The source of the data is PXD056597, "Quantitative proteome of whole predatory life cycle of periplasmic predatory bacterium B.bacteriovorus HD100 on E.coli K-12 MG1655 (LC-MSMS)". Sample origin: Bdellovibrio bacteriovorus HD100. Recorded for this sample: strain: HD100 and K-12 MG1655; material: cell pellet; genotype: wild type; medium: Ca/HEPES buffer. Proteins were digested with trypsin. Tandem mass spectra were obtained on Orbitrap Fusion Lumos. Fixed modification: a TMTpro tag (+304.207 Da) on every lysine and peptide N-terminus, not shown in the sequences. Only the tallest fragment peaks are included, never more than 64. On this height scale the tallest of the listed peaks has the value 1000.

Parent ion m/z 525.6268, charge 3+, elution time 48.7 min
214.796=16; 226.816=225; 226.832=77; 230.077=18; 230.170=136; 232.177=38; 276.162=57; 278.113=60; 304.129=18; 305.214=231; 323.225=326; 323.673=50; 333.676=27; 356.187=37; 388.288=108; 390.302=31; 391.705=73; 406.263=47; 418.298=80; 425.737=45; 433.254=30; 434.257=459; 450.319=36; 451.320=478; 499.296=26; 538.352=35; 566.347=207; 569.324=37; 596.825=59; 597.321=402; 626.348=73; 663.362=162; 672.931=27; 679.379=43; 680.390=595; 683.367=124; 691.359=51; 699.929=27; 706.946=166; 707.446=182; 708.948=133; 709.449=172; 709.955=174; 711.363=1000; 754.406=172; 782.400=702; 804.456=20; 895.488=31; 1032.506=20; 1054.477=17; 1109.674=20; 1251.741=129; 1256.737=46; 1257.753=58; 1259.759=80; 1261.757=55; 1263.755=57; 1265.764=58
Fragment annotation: y1 +K 451.320 | y2 +D 566.347 | y3 +N 680.390 | b1 +E 434.257 | b2 +Y 597.321 | b3 +N 711.363 | b4 +A 782.400 | b5 +I 895.488 | y3-NH3 663.362 | a1 406.263 | a2 569.324 | a3 683.367 | a4 754.406 | int. ND 230.077 | int. YN 278.113 | tag ion 305.214
Suggested sequence: EYNAINDK (confidence 0.99)
Mods: only the fixed ones; Calculated monoisotopic mass: 1573.8597 Da; Explained intensity: 60%; Backbone bonds with an ion: 7 of 7; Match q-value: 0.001; Precursor neutral mass: 1573.859 Da; Stretches of unproven order: none